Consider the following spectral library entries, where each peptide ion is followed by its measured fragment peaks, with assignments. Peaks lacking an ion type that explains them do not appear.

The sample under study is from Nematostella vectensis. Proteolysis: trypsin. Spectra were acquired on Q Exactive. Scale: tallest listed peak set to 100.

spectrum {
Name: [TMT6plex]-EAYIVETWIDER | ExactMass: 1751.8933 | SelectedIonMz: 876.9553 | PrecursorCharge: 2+
"Product m/z","rel_int","assignment"
"102.055","6","immonium E"
"112.087","4","immonium R-NH3"
"136.075","7","immonium Y"
"157.108","2","y1-H2O"
"158.092","5","y1-NH3"
"159.091","16","immonium W"
"175.119","44","y1"
"201.123","2","internal VE-CO"
"229.118","4","internal VE"
"230.170","32","intact tag"
"235.108","2","internal AY"
"245.077","4","internal DE"
"277.153","2","internal YI"
"287.135","6","y2-NH3"
"304.161","100","y2"
"331.217","11","a1"
"359.212","28","b1"
"402.161","3","y3-NH3"
"402.255","6","a2"
"419.190","3","y3"
"430.249","22","b2"
"515.248","2","y4-NH3"
"532.273","2","y4"
"565.318","6","a3"
"593.312","26","b3"
"678.401","5","a4"
"706.396","25","b4"
"718.352","3","y5"
"805.465","18","b5"
"819.398","9","y6"
"867.944","3","prec-H2O 2+"
"934.506","17","b6"
"948.438","6","y7"
"1017.544","7","b7-H2O"
"1035.556","14","b7"
"1047.507","10","y8"
"1160.592","9","y9"
"1203.626","2","b8-H2O"
"1323.659","7","y10"
"1394.691","14","y11"
"1449.744","13","b10"
"1578.774","2","b11"
}
ID confidence: 99%

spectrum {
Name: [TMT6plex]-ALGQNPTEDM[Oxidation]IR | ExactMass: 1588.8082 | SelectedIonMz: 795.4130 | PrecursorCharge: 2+
"Product m/z","rel_int","assignment"
"101.071","5","immonium Q"
"112.087","8","immonium R-NH3"
"158.092","8","y1-NH3"
"175.119","45","y1"
"230.169","100","intact tag"
"271.176","7","y2-NH3"
"273.212","25","a1"
"301.206","58","b1"
"371.239","47","y3-CH4SO"
"386.296","6","a2"
"414.290","29","b2"
"435.238","10","y3"
"471.312","12","b3"
"486.265","11","y4-CH4SO"
"571.376","6","a4"
"599.370","16","b4"
"685.417","13","a5"
"713.413","41","b5"
"763.410","41","prec-CH4SO 2+"
"786.901","7","prec-NH3 2+"
"813.410","14","y7-CH4SO"
"927.448","5","y8-CH4SO"
"1040.551","5","b8"
"1112.530","11","y10-CH4SO"
"1127.585","4","a9"
"1155.580","14","b9"
"1225.620","8","y11-CH4SO"
}
ID confidence: 99%

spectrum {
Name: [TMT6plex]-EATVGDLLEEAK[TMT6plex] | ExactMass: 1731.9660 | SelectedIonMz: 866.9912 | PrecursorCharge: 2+
"Product m/z","rel_int","assignment"
"230.170","100","intact tag"
"331.217","13","a1"
"359.212","42","b1"
"376.275","47","y1"
"402.255","5","a2"
"430.250","13","b2"
"447.312","21","y2"
"503.299","3","a3"
"513.288","4","b3-H2O"
"531.297","14","b3"
"576.356","8","y3"
"612.355","5","b4-H2O"
"630.368","7","b4"
"705.399","9","y4"
"802.411","19","b6"
"818.474","4","y5"
"858.484","14","prec-NH3 2+"
"915.498","7","b7"
"931.568","7","y6"
"1028.582","5","b8"
"1103.613","10","y8"
"1157.623","4","b9"
}
ID confidence: 99%

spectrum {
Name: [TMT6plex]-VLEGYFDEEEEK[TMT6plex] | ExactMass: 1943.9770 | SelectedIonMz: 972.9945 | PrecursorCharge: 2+
"Product m/z","rel_int","assignment"
"102.055","3","immonium E"
"120.081","5","immonium F"
"136.075","4","immonium Y"
"215.139","2","internal LE-CO"
"230.169","100","intact tag"
"243.133","5","internal LE"
"300.155","2","internal LEG"
"301.243","32","a1"
"329.237","50","b1"
"376.274","32","y1"
"414.327","4","a2"
"442.321","28","b2"
"505.317","17","y2"
"543.369","7","a3"
"571.363","30","b3"
"616.349","2","y3-H2O"
"628.384","13","b4"
"634.359","15","y3"
"745.393","2","y4-H2O"
"791.448","15","b5"
"874.431","4","y5-H2O"
"892.442","22","y5"
"910.520","2","a6"
"938.517","7","b6"
"963.986","16","prec-H2O 2+"
"1007.468","11","y6"
"1053.540","24","b7"
"1154.536","14","y7"
"1182.583","9","b8"
"1283.632","2","a9"
"1311.625","10","b9"
"1317.599","4","y8"
"1374.620","22","y9"
"1440.671","9","b10"
"1485.661","5","y10-H2O"
"1503.662","14","y10"
"1569.713","8","b11"
"1616.745","21","y11"
}
ID confidence: 99%

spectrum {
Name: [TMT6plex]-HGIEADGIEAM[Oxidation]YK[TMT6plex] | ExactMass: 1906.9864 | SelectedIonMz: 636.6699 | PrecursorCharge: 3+
"Product m/z","rel_int","assignment"
"102.055","13","immonium E"
"136.075","4","immonium Y"
"143.118","11","internal GI-CO"
"171.112","5","internal GI"
"173.092","2","internal EA-CO"
"183.076","5","internal EA-H2O"
"187.071","3","internal AD"
"201.086","3","internal EA"
"212.628","2","b2 2+"
"215.139","1","internal IE-CO"
"219.079","5","internal AM[Oxidation]"
"230.170","29","intact tag"
"243.133","3","internal IE"
"244.092","4","internal ADG"
"286.138","1","internal DGI"
"300.155","1","internal GIE"
"330.111","9","internal EAM[Oxidation]-H2O"
"339.233","3","a1"
"348.121","2","internal EAM[Oxidation]"
"367.228","13","b1"
"373.134","2","internal EADG"
"376.275","48","y1"
"424.250","17","b2"
"509.338","28","a3"
"521.328","1","y2-H2O"
"537.333","26","b3"
"539.338","57","y2"
"622.374","33","y3-CH4SO"
"638.380","4","a4"
"648.366","1","b4-H2O"
"666.375","48","b4"
"686.372","15","y3"
"693.411","32","y4-CH4SO"
"719.401","2","b5-H2O"
"737.412","18","b5"
"757.409","11","y4"
"822.453","17","y5-CH4SO"
"834.428","6","b6-H2O"
"852.439","38","b6"
"868.440","2","y5-H2O"
"881.466","3","a7"
"886.451","6","y5"
"891.450","6","b7-H2O"
"909.460","100","b7"
"994.549","14","a8"
"1004.534","2","b8-H2O"
"1022.545","10","b8"
"1123.592","2","a9"
"1133.574","2","b9-H2O"
"1151.586","10","b9"
"1222.626","1","b10"
}
ID confidence: 99%